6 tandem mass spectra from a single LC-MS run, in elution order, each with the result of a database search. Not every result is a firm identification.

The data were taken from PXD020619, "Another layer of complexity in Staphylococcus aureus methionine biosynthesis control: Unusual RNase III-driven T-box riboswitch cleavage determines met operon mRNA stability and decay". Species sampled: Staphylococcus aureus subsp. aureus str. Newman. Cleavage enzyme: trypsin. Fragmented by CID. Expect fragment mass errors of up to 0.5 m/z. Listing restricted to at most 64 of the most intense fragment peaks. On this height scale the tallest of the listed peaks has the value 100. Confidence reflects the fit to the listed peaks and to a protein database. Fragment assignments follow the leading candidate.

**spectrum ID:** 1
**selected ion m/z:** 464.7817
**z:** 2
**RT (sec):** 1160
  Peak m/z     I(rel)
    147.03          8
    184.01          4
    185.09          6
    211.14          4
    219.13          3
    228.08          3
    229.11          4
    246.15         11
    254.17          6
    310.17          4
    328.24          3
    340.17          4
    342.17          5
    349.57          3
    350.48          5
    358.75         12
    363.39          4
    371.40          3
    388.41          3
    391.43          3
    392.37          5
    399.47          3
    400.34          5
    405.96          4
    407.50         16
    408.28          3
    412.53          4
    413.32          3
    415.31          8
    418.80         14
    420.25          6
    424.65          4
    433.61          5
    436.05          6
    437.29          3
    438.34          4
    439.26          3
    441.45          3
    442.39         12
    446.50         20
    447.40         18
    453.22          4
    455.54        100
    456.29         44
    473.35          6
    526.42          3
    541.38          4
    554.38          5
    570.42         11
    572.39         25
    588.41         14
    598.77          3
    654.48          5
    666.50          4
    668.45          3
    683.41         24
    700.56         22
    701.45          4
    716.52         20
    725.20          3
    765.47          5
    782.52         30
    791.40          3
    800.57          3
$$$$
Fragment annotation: 246.15 y2; 473.35 y4; 572.39 y5; 700.56 y6; 229.11 b2; 570.42 b5; 683.41 b6; 782.52 b7; 211.14 b2-H2O; 340.17 b3-NH3; 438.34 b4-H2O; 765.47 b7-NH3; 455.54 parent-H2O 2+; 701.45 y6 isotope
Best hit: (+57.02)-GNKVNIVK (prob. 75%); else other (prob. 25%)

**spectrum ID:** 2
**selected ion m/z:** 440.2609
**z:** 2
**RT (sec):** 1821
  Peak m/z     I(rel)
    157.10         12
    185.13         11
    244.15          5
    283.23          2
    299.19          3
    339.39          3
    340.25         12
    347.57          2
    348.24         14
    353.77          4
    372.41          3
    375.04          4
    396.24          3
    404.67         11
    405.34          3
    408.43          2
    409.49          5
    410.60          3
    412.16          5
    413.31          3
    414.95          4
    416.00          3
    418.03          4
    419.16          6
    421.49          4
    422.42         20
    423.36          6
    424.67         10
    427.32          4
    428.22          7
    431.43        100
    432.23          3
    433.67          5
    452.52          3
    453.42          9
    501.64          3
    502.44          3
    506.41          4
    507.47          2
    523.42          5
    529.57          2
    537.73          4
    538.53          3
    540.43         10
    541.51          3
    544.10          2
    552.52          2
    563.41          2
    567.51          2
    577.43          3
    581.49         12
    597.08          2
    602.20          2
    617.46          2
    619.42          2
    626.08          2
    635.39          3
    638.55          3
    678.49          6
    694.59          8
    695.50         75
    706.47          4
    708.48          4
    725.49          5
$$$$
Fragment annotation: 283.23 y2; 340.25 y3; 453.42 y4; 581.49 y5; 695.50 y6; 348.24 y6 2+; 185.13 b2; 299.19 b3; 427.32 b4; 540.43 b5; 725.49 b7; 678.49 y6-NH3; 523.42 b5-NH3; 708.48 b7-NH3; 157.10 a2; 431.43 parent-H2O 2+; 541.51 b5 isotope
Best hit: ALNQLGQK(+8.01) (prob. 99%)
Mass error: +0.8 ppm | Share of listed intensity explained: 60% | Bond coverage: 6 of 7 | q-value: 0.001 | Protein's organism: Staphylococcus aureus

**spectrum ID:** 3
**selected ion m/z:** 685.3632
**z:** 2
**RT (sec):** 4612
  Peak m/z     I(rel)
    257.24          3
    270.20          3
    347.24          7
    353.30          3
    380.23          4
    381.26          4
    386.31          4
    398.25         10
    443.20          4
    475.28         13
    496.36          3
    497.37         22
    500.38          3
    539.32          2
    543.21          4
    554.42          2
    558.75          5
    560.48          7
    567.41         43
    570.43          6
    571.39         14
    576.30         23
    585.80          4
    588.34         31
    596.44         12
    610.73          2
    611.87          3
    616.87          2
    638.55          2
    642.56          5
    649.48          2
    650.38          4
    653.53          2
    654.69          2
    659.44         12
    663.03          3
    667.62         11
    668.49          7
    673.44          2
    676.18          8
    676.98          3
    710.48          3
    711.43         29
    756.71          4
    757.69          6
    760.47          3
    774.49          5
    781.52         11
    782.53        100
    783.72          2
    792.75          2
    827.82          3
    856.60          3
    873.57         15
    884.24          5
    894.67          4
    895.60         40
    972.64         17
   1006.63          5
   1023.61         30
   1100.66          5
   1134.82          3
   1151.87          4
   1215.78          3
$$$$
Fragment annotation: 270.20 y2; 398.25 y3; 497.37 y4; 596.44 y5; 711.43 y6; 782.53 y7; 895.60 y8; 1023.61 y9; 576.30 y10 2+; 611.87 y11 2+; 347.24 b3; 475.28 b4; 588.34 b5; 659.44 b6; 774.49 b7; 873.57 b8; 972.64 b9; 1100.66 b10; 1215.78 b11; 380.23 y3-H2O; 381.26 y3-NH3; 1006.63 y9-NH3; 567.41 y10-H2O 2+; 570.43 b5-H2O; 571.39 b5-NH3; 560.48 a5; 676.18 parent-H2O 2+; 783.72 y7 isotope
Best hit: FAQQIADVVQDK(+8.01) (prob. 99%)
Mass error: -0.8 ppm | Share of listed intensity explained: 78% | Bond coverage: 11 of 11 | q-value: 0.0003 | Protein's organism: Staphylococcus aureus

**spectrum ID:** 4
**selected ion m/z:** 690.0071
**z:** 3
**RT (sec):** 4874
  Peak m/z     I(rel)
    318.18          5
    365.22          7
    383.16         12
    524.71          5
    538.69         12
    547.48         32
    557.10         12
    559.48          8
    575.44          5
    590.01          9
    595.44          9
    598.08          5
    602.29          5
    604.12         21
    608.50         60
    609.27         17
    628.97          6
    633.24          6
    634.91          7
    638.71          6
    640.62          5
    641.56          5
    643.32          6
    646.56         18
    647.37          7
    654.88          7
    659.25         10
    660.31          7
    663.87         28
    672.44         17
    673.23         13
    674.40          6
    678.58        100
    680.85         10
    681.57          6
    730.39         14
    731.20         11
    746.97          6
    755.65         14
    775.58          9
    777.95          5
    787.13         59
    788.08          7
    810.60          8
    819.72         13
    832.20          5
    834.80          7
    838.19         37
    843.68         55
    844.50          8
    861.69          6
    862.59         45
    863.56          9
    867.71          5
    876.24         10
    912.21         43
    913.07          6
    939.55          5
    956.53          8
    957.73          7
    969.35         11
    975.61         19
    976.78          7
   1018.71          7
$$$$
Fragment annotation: 318.18 y2; 559.48 y4; 775.58 y6; 862.59 y7; 975.61 y8; 557.10 y9 2+; 730.39 y12 2+; 787.13 y13 2+; 843.68 y14 2+; 912.21 y15 2+; 608.50 y15 3+; 969.35 y16 2+; 646.56 y16 3+; 383.16 b3; 956.53 b8; 547.48 b9 2+; 604.12 b10 2+; 755.65 b13 2+; 819.72 b14 2+; 876.24 b15 2+; 863.56 y7 isotope; 976.78 y8 isotope
Best hit: MNHLLSMEHLSTDQIYK(+8.01) (prob. 99%)
Mass error: -0.7 ppm | Share of listed intensity explained: 52% | Bond coverage: 12 of 16 | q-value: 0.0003 | Protein's organism: Staphylococcus aureus

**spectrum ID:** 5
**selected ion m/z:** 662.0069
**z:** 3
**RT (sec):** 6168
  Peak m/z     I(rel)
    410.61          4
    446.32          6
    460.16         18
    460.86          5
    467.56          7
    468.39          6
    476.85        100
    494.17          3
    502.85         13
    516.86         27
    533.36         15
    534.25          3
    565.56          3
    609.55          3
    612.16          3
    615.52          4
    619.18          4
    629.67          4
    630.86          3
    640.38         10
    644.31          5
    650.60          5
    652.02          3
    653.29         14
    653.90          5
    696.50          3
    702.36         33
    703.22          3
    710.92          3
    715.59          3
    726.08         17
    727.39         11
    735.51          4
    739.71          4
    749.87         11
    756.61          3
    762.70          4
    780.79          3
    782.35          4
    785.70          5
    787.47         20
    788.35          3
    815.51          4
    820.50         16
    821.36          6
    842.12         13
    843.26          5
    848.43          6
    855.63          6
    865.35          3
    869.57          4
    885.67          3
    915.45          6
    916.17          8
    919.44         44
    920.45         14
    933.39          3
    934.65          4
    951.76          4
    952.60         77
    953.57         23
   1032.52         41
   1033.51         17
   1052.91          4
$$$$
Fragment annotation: 640.38 y5; 727.39 y6; 952.60 y8; 476.85 y8 2+; 533.36 y9 2+; 650.60 y11 2+; 848.43 b7; 919.44 b8; 460.16 b8 2+; 1032.52 b9; 516.86 b9 2+; 842.12 b15 2+; 915.45 b16 2+; 920.45 b8 isotope; 953.57 y8 isotope; 1033.51 b9 isotope
Best hit: VHDGEFYALPQSPQLFK(+8.01) (prob. 99%)
Mass error: +0.4 ppm | Share of listed intensity explained: 59% | Bond coverage: 8 of 16 | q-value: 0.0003 | Protein's organism: Staphylococcus aureus

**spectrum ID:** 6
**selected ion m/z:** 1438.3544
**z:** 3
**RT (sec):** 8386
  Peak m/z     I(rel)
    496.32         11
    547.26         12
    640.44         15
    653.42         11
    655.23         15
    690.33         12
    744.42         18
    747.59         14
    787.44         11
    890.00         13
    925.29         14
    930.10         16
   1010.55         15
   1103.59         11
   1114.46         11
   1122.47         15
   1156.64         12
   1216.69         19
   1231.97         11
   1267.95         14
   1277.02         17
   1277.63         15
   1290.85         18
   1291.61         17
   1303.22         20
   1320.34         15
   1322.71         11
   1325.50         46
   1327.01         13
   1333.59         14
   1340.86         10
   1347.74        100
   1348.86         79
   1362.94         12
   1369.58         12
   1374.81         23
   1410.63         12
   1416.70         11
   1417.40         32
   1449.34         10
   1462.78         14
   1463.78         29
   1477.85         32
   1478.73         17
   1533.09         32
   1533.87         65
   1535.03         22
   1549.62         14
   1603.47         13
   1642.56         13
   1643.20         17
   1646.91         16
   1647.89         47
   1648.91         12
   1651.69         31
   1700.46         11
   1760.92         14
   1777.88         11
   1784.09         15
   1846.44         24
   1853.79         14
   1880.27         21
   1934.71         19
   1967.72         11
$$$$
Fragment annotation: 1290.85 y12; 1347.74 y13; 1462.78 y14; 1533.87 y15; 1646.91 y16; 1853.79 y34 2+; 1477.85 b13; 1647.89 b15; 1333.59 y25 2+ or b24 2+; 1348.86 y13 isotope; 1478.73 b13 isotope; 1535.03 y15 isotope; 1648.91 b15 isotope
Best hit: SNSGTC(+57.02)YNQRPIVAVGDVVEYNEILADGPSMELGEMALGR isolated at M+1 (prob. 55%); else SNSGTC(+57.02)YN(+0.98)QRPIVAVGDVVEYNEILADGPSMELGEMALGR (prob. 10%); else SNSGTC(+57.02)YNQRPIVAVGDVVEYN(+0.98)EILADGPSMELGEMALGR (prob. 5%); else SN(+0.98)SGTC(+57.02)YNQRPIVAVGDVVEYNEILADGPSMELGEMALGR (prob. 5%); else other (prob. 25%)
The 1 Da shift has two readings: isotope or deamidation.